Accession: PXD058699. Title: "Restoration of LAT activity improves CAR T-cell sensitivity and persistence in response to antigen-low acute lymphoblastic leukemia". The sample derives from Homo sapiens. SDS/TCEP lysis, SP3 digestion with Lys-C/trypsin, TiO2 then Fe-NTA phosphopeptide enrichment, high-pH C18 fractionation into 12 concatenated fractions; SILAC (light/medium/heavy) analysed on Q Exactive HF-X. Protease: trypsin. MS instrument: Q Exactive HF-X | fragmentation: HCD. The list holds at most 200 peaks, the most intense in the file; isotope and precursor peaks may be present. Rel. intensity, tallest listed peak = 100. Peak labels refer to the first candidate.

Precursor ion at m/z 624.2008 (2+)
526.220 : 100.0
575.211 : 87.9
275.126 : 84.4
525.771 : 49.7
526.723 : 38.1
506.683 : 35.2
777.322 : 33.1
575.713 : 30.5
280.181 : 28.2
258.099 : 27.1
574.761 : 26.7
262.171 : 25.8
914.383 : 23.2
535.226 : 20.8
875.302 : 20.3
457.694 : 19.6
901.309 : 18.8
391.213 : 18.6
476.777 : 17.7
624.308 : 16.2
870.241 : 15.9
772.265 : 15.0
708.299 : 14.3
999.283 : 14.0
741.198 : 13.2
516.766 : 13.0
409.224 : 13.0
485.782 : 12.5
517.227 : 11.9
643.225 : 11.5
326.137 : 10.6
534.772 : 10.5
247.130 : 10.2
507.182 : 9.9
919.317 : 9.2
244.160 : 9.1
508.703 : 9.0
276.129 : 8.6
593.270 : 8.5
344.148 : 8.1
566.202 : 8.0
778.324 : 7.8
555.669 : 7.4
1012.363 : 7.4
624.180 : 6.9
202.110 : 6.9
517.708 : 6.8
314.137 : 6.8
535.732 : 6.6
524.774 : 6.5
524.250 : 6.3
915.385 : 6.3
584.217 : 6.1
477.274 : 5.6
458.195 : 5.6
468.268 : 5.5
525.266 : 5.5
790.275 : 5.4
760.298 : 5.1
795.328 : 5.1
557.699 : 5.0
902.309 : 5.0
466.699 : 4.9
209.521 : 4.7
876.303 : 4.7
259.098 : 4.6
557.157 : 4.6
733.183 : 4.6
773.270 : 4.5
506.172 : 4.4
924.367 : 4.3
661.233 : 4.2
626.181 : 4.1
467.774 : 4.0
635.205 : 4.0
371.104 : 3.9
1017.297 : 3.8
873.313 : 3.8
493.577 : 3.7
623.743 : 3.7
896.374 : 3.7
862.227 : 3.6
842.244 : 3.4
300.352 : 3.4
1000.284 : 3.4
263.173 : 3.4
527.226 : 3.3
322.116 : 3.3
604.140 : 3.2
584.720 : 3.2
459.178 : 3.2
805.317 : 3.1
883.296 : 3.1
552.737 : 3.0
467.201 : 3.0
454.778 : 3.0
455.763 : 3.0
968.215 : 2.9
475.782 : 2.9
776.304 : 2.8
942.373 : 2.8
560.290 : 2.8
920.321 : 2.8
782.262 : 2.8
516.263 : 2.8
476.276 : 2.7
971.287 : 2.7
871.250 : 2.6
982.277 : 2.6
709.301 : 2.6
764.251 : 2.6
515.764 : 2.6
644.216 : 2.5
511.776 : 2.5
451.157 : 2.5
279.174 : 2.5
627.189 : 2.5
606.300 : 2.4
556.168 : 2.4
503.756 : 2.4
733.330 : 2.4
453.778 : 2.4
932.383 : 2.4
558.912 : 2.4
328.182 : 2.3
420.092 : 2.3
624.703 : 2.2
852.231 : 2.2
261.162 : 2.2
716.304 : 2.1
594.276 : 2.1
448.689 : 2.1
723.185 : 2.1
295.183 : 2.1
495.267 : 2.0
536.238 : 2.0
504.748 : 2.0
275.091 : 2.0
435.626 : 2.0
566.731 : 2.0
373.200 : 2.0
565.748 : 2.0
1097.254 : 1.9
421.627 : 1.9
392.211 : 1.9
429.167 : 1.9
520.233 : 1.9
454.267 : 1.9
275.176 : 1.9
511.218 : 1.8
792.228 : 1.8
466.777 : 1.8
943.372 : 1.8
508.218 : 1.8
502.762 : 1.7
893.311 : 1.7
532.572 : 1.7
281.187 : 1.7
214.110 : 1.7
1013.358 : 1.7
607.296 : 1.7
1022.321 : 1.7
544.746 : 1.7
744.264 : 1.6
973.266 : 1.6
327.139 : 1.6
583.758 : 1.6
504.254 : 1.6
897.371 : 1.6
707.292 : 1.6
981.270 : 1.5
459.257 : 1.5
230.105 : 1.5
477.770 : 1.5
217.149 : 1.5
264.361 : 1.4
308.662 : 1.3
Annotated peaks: 280.18 = y2 +EK(+4), 409.22 = y3 +E, 524.25 = y4 +D, 973.27 = y7 +S(ph)DS(ph), 555.67 = y8 2+ +H, 275.13 = b2 +HH, 557.16 = b4 +S(ph)D, 420.09 = b6 2+ +S(ph)D, 968.22 = b7 +E, 1097.25 = b8 +E, 262.17 = y2-H2O, 391.21 = y3-H2O, 593.27 = y5-H3PO4, 708.30 = y6-H3PO4, 875.30 = y7-H3PO4, 1012.36 = y8-H3PO4, 506.68 = y8-H3PO4 2+, 344.15 = b3-H3PO4, 459.18 = b4-H3PO4, 741.20 = b6-H3PO4, 371.10 = b6-H3PO4 2+, 870.24 = b7-H3PO4, 435.63 = b7-H3PO4 2+, 999.28 = b8-H3PO4, 247.13 = a2, 575.21 = precursor-H3PO4 2+, 263.17 = y2-H2O iso1, 276.13 = b2 iso1, 281.19 = y2 iso1, 507.18 = y8-H3PO4 2+ iso1, 556.17 = y8 2+ iso1, 575.71 = precursor-H3PO4 2+ iso1, 594.28 = y5-H3PO4 iso1, 709.30 = y6-H3PO4 iso1, 871.25 = b7-H3PO4 iso1, 876.30 = y7-H3PO4 iso1, 1000.28 = b8-H3PO4 iso1, 1013.36 = y8-H3PO4 iso1
Potential peptides:
1. HHS(ph)DS(ph)DEEK(+4) (confidence 99%)
Mods: phosphorylation on S3, phosphorylation on S5 and a SILAC label on K9
Formula: C42H60[2H]4N14O26P2
Mass error: +2.2 ppm
Share of listed intensity explained: 37%
Protein match: Zinc finger CCCH domain-containing protein 4 (ZC3H4, Q9UPT8)
Protein positions: 90-98
Protein's organism: Homo sapiens
Order not fixed by the main ion series: S3-D4